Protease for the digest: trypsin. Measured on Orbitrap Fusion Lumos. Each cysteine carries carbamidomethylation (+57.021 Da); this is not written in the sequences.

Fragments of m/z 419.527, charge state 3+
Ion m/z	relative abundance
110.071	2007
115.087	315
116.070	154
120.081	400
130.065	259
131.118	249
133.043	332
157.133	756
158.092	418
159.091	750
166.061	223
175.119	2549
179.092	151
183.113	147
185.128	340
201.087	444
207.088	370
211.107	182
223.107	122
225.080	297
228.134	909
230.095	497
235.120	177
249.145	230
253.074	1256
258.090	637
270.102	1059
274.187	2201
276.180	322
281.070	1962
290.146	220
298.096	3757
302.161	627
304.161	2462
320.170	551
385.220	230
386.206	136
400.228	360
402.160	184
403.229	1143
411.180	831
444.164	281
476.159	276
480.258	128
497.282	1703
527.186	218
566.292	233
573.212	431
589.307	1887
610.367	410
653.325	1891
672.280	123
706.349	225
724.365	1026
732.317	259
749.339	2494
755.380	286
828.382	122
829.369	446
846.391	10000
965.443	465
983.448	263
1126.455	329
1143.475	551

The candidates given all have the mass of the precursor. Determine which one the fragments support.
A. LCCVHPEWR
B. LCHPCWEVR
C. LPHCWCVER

B fits best. Matches among the b and y ions: 4 for A, 9 for B and 5 for C.

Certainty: 0.99
Identified fragments:
| m/z | ion |
|---|---|
| 110.071 | imm. H |
| 133.043 | imm. C(cam) |
| 158.092 | y1-NH3 |
| 159.091 | imm. W |
| 175.119 | y1 |
| 230.095 | internal PC-CO |
| 235.120 | internal HP |
| 258.090 | internal PC |
| 270.102 | internal CH-CO |
| 274.187 | y2 |
| 298.096 | internal CH |
| 385.220 | y3-H2O |
| 386.206 | y3-NH3 |
| 403.229 | y3 |
| 411.180 | b3 |
| 476.159 | internal CWE |
| 573.212 | internal PCWE |
| 589.307 | y4 |
| 672.280 | internal PCWEV |
| 732.317 | y5-NH3 |
| 749.339 | y5 |
| 828.382 | y6-H2O |
| 829.369 | y6-NH3 |
| 846.391 | y6 |
| 965.443 | y7-H2O |
| 983.448 | y7 |
| 1126.455 | y8-NH3 |
| 1143.475 | y8 |